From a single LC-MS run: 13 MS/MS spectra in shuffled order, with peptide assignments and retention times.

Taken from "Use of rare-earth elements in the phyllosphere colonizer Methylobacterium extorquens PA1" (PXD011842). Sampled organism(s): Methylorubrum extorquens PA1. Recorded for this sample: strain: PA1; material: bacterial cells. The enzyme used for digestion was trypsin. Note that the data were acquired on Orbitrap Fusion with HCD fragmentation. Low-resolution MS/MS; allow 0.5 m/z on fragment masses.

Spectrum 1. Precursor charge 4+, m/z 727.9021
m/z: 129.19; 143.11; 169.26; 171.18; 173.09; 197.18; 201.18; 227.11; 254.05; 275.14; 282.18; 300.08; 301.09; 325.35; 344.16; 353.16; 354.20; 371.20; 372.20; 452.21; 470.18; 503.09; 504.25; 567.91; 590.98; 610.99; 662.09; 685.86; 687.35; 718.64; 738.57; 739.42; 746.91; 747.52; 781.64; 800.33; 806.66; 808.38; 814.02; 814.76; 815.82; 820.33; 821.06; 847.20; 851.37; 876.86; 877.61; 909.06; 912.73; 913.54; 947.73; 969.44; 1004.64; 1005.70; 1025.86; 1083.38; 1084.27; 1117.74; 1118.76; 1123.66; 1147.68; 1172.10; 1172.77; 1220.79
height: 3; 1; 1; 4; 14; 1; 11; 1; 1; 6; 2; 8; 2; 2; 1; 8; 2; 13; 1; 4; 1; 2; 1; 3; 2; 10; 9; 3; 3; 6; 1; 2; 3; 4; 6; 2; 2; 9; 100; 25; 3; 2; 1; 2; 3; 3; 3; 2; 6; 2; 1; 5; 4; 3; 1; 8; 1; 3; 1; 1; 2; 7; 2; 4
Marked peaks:
275.14  y2 +KK
687.35  y6
1004.64  y9 +GFI
1117.74  y10 +L
567.91  y15+++
781.64  y21+++
814.02  y22+++ +P
201.18  b2 +TV
300.08  b3 +V
371.20  b4 +A
282.18  b3-H2O
353.16  b4-H2O
452.21  b5-H2O
173.09  a2
354.20  b4-H2O 13C
372.20  b4 13C
1005.70  y9 13C
1118.76  y10 13C
Assignment: TVVAVPPSNEVDIFAHDLGFIAILDKK
Match confidence: confident, 99%
Other contenders: none close
Retention time: 101.0 min

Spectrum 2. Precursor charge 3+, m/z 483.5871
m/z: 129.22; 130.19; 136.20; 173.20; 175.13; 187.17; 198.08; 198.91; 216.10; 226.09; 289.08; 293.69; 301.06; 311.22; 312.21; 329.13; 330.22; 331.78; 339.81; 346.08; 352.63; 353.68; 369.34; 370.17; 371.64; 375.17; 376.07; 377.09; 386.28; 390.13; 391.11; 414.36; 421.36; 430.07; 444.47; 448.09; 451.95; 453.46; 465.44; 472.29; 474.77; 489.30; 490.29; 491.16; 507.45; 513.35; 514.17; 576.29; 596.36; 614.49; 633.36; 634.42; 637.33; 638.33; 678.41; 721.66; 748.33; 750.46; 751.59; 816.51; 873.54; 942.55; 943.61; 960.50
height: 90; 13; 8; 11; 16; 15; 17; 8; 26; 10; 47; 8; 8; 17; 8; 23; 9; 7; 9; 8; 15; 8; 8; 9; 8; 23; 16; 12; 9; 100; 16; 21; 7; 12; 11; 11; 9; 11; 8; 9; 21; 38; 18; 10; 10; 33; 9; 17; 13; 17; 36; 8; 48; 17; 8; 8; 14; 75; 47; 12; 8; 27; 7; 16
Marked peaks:
175.13  y1 +R
289.08  y3 +GG
390.13  y4 +T
489.30  y5 +V
576.29  y6 +S
633.36  y7 +G
748.33  y8 +D
375.17  y8++
301.06  b3 +SRG
414.36  b4 +I
513.35  b5 +V
614.49  b6 +T
816.51  b8 +SD
873.54  b9 +G
960.50  b10 +S
596.36  b6-H2O
216.10  a2
386.28  a4
391.11  y4 13C
514.17  b5 13C
634.42  y7 13C
Assignment: SRGIVTSDGSVTGGR
Match confidence: confident, 99%
Other contenders: none close
Retention time: 20.5 min

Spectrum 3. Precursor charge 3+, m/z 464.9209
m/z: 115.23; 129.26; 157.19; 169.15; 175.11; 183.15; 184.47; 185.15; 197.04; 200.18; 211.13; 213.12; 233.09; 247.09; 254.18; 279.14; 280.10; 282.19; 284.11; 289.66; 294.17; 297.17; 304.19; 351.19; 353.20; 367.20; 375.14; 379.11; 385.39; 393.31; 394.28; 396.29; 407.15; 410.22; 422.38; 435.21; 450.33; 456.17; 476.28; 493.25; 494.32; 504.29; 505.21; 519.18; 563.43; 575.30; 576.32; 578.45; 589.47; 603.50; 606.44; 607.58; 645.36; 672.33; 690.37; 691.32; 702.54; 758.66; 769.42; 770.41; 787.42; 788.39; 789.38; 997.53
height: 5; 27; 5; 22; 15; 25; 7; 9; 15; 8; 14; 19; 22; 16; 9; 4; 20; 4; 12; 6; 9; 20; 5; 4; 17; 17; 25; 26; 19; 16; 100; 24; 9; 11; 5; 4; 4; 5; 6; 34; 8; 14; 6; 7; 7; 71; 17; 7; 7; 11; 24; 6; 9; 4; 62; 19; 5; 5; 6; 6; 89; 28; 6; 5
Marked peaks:
175.11  y1 +R
304.19  y2 +E
375.14  y3 +A
504.29  y4 +E
575.30  y5 +A
690.37  y6 +D
787.42  y7 +P
394.28  y7++
997.53  y9 +PI
200.18  b2 +AK
297.17  b3 +P
396.29  b4 +V
493.25  b5 +P
247.09  b5++
606.44  b6 +I
410.22  b8++ +PD
157.19  y1-H2O
672.33  y6-H2O
769.42  y7-H2O
385.39  y7-H2O++
183.15  b2-NH3
280.10  b3-NH3
476.28  b5-NH3
494.32  b5 13C
505.21  y4 13C
576.32  y5 13C
607.58  b6 13C
691.32  y6 13C
788.39  y7 13C
Assignment: AKPVPIPDAEAER
Match confidence: confident, 99%
Other contenders: none close
Retention time: 31.0 min

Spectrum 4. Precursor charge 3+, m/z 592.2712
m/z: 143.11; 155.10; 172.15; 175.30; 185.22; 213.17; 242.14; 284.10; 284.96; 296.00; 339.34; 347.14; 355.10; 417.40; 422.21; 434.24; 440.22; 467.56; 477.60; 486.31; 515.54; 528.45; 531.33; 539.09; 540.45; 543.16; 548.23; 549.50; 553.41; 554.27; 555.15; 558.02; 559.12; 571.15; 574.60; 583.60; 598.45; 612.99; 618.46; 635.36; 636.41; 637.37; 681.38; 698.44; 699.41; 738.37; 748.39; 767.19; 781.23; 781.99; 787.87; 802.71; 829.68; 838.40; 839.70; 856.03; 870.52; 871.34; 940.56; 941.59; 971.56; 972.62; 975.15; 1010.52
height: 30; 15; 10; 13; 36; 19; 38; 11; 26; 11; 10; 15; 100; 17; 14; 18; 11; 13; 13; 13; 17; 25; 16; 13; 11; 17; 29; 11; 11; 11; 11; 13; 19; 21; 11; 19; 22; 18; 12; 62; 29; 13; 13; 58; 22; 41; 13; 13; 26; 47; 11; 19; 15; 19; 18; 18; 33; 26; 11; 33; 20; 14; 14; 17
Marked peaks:
434.24  y4
548.23  y5 +N
635.36  y6 +S
748.39  y7 +L
802.71  y14++
172.15  b2 +GN
571.15  b5 +ENR
155.10  b2-NH3
284.10  b3-NH3
554.27  y10++ or b5-NH3
636.41  y6 13C
Assignment: GNENRPDEDLSNTGTR
Match confidence: confident, 99%
Other contenders: none close
Retention time: 20.0 min

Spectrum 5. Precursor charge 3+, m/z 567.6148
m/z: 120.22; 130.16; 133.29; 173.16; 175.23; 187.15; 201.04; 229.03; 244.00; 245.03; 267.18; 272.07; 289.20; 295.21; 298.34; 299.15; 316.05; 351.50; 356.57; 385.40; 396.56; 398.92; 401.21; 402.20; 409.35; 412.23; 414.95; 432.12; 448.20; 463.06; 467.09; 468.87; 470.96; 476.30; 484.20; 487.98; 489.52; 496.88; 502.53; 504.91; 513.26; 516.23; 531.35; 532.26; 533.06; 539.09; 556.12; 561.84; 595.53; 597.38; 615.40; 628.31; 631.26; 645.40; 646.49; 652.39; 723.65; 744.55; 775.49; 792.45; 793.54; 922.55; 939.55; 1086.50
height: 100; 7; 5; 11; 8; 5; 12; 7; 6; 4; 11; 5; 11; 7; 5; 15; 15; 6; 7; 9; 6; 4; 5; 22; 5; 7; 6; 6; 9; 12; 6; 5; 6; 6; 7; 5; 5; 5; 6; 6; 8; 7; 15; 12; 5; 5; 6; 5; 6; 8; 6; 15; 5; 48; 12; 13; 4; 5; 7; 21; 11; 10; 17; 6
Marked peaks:
175.23  y1 +R
289.20  y2 +N
402.20  y3 +I
531.35  y4 +E
645.40  y5 +N
792.45  y6 +F
939.55  y7 +F
1086.50  y8 +F
201.04  b2 +AE
316.05  b3 +D
516.23  b5 +LS
615.40  b6 +V
513.26  y4-H2O
775.49  y6-NH3
597.38  b6-H2O
173.16  a2
401.21  a4
299.15  b3-NH3 or b6-H2O++
628.31  y5-NH3 or y10-NH3++
120.22  immonium F
646.49  y5 13C
793.54  y6 13C
Assignment: AEDLSVFFFNEINR
Match confidence: confident, 99%
Other contenders: none close
Retention time: 98.4 min

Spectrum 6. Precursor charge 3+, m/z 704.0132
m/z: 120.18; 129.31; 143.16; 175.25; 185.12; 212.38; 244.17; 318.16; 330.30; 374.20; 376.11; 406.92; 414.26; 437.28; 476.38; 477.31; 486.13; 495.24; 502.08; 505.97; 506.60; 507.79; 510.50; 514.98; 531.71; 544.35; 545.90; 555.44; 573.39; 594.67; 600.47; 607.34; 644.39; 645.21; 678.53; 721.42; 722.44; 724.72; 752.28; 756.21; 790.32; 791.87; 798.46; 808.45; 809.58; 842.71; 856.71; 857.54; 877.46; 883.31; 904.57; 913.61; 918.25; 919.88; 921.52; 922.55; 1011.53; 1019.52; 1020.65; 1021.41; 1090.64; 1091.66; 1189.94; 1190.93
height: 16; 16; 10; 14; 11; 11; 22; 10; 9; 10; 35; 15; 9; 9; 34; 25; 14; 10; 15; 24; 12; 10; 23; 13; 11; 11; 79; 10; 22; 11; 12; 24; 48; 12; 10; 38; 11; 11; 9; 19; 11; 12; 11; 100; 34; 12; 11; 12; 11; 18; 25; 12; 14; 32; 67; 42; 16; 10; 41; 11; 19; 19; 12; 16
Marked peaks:
175.25  y1 +R
476.38  y4 +DSV
607.34  y5 +M
721.42  y6 +N
808.45  y7 +S
921.52  y8 +I
1020.65  y9 +V
1091.66  y10 +A
644.39  b6
904.57  b8 +PY
1019.52  b9 +D
510.50  b9++
1090.64  b10 +A
545.90  b10++
645.21  b6 13C
722.44  y6 13C
809.58  y7 13C
922.55  y8 13C
Assignment: TRDGITPYDAVISNMDSVR
Match confidence: confident, 99%
Other contenders: none close
Retention time: 68.3 min

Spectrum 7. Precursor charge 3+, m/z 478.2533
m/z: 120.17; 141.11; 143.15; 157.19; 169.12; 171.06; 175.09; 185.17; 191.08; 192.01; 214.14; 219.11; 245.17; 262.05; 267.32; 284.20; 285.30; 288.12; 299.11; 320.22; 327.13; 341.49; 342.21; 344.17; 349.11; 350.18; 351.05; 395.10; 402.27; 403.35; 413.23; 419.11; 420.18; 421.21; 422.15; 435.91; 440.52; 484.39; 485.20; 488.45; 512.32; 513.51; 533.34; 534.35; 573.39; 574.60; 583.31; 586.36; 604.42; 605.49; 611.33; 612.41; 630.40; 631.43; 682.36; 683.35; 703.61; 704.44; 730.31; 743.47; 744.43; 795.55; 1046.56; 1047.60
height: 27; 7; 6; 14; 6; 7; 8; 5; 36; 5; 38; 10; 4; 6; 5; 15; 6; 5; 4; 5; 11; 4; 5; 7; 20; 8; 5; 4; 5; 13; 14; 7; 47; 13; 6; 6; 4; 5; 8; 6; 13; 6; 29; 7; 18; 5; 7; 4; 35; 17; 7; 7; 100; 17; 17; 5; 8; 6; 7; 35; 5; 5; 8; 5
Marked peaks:
175.09  y1 +R
349.11  y3 +SS
420.18  y4 +A
533.34  y5 +L
604.42  y6 +A
1046.56  y10
219.11  b2 +AF
730.31  b7
157.19  y1-H2O
245.17  y2-NH3
191.08  a2
288.12  a3
120.17  immonium F
421.21  y4 13C
534.35  y5 13C
605.49  y6 13C
1047.60  y10 13C
Assignment: AFPADEVVALASSR
Match confidence: confident, 99%
Other contenders: none close
Retention time: 81.7 min

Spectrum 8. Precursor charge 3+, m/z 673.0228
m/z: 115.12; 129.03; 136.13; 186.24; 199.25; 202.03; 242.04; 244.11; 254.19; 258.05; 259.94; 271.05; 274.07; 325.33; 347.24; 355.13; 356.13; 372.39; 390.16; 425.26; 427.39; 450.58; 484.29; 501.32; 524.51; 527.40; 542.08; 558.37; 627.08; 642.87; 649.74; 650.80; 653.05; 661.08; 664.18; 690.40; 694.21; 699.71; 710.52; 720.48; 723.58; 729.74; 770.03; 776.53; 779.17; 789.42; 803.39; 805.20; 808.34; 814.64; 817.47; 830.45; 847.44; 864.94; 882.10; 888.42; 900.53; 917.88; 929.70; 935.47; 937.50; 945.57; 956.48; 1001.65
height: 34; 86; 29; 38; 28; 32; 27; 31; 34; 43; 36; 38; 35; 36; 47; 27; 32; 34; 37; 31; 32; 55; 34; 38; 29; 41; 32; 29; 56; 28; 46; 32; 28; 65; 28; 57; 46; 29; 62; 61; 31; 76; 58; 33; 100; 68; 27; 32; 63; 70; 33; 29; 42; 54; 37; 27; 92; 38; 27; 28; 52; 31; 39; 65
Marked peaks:
274.07  y2 +VR
690.40  y6
803.39  y7 +I
900.53  y8 +P
1001.65  y9 +T
694.21  y13++
729.74  y14++ +A
779.17  y15++ +V
814.64  y16++ +A
864.94  y17++ +T
115.12  b2 +GG
202.03  b3 +S
390.16  b5 +ST
888.42  b11
664.18  b15++
808.34  b18++ +SAE
Assignment: GGSSTAVATVGKTPISAEEVR
Match confidence: confident, 99%
Other contenders: none close
Retention time: 41.2 min

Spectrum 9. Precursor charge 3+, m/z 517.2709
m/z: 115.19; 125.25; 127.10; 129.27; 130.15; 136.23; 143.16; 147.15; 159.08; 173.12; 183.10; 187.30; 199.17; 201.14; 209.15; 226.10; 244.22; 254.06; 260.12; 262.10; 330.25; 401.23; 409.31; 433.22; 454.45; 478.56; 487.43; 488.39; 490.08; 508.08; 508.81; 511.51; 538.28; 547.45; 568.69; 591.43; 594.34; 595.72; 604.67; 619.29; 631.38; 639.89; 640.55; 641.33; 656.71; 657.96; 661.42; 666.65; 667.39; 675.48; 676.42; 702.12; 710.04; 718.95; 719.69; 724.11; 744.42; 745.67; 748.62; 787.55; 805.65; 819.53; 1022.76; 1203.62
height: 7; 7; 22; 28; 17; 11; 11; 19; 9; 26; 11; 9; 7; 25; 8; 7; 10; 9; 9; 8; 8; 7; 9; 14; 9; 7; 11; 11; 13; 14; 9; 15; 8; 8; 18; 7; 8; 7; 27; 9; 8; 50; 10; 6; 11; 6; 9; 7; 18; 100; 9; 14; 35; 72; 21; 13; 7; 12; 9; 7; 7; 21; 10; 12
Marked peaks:
147.15  y1 +K
262.10  y2 +D
409.31  y3 +F
568.69  y9++
604.67  y10++ +A
639.89  y11++ +A
675.48  y12++ +A
718.95  y13++ +S
201.14  b2 +LS
710.04  y13-H2O++
183.10  b2-H2O
254.06  b3-H2O
173.12  a2
244.22  a3 or y2-H2O
Assignment: LSAAANTLRENFDK
Match confidence: confident, 99%
Other contenders: none close
Retention time: 38.1 min

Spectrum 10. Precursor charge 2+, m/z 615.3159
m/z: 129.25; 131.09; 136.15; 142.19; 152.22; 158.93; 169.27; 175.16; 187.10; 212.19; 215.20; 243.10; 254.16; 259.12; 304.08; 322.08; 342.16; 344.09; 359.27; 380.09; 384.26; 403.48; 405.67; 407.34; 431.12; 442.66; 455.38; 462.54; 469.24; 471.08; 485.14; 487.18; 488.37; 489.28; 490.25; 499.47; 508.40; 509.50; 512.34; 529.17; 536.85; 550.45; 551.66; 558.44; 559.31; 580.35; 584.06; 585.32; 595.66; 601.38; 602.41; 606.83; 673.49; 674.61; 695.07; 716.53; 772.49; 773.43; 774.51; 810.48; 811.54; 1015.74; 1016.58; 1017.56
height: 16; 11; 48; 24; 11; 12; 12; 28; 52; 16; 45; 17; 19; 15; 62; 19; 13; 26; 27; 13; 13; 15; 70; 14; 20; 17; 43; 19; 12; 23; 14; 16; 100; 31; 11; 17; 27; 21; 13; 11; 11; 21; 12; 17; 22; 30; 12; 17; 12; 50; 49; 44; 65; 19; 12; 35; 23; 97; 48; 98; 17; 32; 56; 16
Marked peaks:
175.16  y1 +R
488.37  y6
601.38  y7 +L
716.53  y8 +D
773.43  y9 +G
1015.74  y12 +GGQ
508.40  y12++
215.20  b2 +IT
254.16  b3-H2O
187.10  a2
489.28  y6 13C
774.51  y9 13C
Assignment: ITGGQGDLGGGAAR
Match confidence: confident, 99%
Other contenders: none close
Retention time: 21.7 min

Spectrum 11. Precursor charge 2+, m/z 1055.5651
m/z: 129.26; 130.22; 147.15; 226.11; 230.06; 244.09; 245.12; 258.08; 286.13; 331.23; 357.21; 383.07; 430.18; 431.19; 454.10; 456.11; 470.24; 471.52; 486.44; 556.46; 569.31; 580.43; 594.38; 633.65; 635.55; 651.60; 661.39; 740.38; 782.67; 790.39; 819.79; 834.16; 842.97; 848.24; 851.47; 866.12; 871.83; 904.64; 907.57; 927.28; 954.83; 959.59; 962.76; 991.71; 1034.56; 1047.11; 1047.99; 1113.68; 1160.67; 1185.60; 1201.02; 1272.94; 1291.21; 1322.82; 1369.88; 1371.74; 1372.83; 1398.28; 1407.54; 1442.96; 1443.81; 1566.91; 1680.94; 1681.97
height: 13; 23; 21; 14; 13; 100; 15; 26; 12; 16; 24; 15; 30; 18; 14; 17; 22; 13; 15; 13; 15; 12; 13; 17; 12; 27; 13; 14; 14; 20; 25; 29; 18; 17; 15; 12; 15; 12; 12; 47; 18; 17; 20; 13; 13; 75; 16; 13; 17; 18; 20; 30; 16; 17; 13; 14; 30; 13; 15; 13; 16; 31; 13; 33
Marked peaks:
147.15  y1 +K
244.09  y2 +P
331.23  y3 +S
430.18  y4 +V
904.64  y8
580.43  y10++ +RV
1371.74  y12 +PD
927.28  y17++
991.71  y18++ +E
258.08  b3 +AGE
357.21  b4 +V
470.24  b5 +I
569.31  b6 +V
661.39  b13++
1680.94  b16 +LMD
226.11  y2-H2O
230.06  a3
129.26  b2 or y1-H2O
Assignment: AGEVIVVAPDRVDLMDVSPK
Match confidence: confident, 99%
Other contenders: none close
Retention time: 73.0 min

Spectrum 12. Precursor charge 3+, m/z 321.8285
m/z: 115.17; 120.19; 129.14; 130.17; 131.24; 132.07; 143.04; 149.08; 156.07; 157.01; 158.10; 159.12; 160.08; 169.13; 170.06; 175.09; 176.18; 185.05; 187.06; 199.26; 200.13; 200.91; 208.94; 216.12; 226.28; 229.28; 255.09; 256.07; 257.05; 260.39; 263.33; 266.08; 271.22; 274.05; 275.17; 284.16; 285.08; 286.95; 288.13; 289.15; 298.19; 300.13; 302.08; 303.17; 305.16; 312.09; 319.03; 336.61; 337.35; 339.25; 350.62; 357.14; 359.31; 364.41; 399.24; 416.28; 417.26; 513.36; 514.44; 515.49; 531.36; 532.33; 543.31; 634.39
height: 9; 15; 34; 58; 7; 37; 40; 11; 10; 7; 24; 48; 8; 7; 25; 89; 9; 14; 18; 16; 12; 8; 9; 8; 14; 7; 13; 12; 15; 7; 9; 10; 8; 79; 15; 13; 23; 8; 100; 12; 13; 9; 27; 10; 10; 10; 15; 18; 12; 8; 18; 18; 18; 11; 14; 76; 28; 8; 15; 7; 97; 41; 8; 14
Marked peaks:
175.09  y1 +R
288.13  y2 +I
416.28  y3 +K
531.36  y4 +D
359.31  y5++ +W
158.10  y1-NH3
513.36  y4-H2O
159.12  immonium W
417.26  y3 13C
532.33  y4 13C
Assignment: MDWDKIR
Match confidence: confident, 98%
Other contenders: none close
Retention time: 37.8 min

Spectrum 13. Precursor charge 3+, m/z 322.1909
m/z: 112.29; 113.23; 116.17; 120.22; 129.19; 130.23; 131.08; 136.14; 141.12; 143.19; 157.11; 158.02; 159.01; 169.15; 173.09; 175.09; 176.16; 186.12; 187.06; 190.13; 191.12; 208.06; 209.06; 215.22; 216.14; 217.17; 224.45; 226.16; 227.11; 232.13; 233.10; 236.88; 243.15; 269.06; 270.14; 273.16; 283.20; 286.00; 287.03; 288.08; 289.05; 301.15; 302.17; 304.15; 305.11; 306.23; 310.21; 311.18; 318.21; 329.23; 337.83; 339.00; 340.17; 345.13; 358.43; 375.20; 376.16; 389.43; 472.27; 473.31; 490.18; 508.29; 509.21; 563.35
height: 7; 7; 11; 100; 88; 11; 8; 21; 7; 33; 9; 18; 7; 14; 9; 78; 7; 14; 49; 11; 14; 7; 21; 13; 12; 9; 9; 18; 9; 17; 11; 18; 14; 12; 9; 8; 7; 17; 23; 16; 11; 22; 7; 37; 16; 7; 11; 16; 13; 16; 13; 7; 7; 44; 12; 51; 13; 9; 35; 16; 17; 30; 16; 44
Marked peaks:
175.09  y1 +R
232.13  y2 +G
345.13  y3 +L
508.29  y4 +Y
215.22  b2 +TI
329.23  b3 +N
157.11  y1-H2O
187.06  a2
301.15  a3
136.14  immonium Y
Assignment: TINKYLGR
Match confidence: confident, 98%
Other contenders: none close
Retention time: 20.7 min